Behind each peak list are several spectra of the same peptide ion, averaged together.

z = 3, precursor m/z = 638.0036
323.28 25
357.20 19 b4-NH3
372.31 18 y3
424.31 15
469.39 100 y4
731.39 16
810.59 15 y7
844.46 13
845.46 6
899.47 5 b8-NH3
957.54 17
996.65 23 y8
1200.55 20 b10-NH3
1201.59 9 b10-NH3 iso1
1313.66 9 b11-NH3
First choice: QTGSIYEHWDILPPKK 90%
Elemental formula: C89H134N22O25; Share of listed intensity explained: 70%; Order taken from the database: Q1-H8, D10-L12, P14-K16

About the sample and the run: The origin of the sample is Zea mays. Which fragmentation method? HCD. Fragment masses are of low resolution, good to about 0.5 m/z.